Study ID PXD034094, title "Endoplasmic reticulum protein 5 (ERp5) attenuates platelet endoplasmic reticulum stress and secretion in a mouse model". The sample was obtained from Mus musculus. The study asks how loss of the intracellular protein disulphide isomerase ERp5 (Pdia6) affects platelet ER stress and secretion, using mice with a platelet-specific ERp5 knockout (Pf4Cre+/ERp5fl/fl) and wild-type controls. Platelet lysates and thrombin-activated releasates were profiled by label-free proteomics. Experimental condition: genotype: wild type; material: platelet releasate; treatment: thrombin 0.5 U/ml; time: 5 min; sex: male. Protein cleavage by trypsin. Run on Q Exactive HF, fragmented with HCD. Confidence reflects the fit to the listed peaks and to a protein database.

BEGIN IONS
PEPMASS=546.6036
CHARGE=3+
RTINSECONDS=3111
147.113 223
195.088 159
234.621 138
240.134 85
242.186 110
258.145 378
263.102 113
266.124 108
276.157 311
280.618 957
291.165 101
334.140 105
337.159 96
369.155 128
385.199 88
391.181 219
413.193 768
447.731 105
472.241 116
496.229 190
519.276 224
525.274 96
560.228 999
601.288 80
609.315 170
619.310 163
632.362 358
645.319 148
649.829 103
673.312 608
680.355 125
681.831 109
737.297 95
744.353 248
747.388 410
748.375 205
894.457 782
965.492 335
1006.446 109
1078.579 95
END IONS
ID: HGAFM(ox)LAFDLKDEK (prob. 0.99)
Modified residues: oxidation on M5
Chemical formula: C74H112N18O22S
Precursor error: -1.8 ppm
Precursor neutral mass: 1636.789 Da
Residues the ladder does not order: H1-G2
Peak assignments: y1+ at 147.113, y2+ at 276.157, y3+ at 391.181, y4+ at 519.276, y5+ at 632.362, y6+ at 747.388, y7+ at 894.457, y7++ at 447.731, y8+ at 965.492, y9+ at 1078.579, b2+ at 195.088, b3+ at 266.124, b4+ at 413.193, b5+ at 560.228, b5++ at 280.618, b6+ at 673.312, b6++ at 337.159, b7+ at 744.353, b9+ at 1006.446, b12++ at 681.831, y2-H2O+ at 258.145, b5-CH4SO+ at 496.229, b6-CH4SO+ at 609.315, b7-CH4SO+ at 680.355, a4+ at 385.199, a6+ at 645.319, p-CH4SO+++ at 525.274, internal LK at 242.186, internal FD at 263.102, internal AFD at 334.140, internal DLKD at 472.241